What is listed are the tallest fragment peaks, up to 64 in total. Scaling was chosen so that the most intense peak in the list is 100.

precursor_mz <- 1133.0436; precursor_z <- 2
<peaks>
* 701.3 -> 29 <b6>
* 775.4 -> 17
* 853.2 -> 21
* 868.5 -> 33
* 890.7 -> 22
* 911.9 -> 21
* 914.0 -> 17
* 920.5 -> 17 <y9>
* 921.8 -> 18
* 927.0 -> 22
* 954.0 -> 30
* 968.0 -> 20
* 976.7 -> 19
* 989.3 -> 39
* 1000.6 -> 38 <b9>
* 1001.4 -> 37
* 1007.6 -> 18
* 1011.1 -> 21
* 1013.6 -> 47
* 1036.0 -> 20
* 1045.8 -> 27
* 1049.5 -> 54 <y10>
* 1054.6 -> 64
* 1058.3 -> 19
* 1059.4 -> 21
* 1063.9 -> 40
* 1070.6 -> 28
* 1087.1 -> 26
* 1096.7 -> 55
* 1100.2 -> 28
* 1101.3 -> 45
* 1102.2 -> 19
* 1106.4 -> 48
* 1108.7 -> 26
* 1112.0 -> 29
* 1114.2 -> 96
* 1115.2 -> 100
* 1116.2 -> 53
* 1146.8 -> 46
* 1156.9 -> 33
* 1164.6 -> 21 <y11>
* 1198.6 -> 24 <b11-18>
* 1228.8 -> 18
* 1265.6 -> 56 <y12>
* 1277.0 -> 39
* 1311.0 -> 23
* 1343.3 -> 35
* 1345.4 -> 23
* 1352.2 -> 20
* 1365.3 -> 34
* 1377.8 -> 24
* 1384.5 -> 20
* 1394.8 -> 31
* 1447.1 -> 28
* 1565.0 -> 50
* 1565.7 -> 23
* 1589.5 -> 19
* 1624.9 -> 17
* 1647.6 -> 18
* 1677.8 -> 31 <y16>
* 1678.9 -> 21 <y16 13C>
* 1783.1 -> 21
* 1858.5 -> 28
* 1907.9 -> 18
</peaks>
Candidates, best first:
#1 DPFEVIGELTDENSSDGSLLK | highly likely
Modified residues: none; Calculated mass: 2264.0696 Da; Mass error: +1.3 ppm; Matched intensity: 15%; Backbone bonds with an ion: 6 of 20; Protein: Lipoxygenase (KP509_04G085100, A0A8T2UYV8); Organism: Ceratopteris richardii; Measured neutral mass: 2264.073 Da; Order taken from the database: D1-V5, G7-L9, N13-K21

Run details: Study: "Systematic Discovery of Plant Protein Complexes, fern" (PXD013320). The biological source of the sample is Ceratopteris richardii. Conditions of this sample: run type: fraction series; material: frond extract; extract: native extract, size exclusion chromatography. The protease here was trypsin. Mass spectrometer used: Orbitrap Fusion. Fragments were measured at unit resolution, so match them within 0.5 m/z.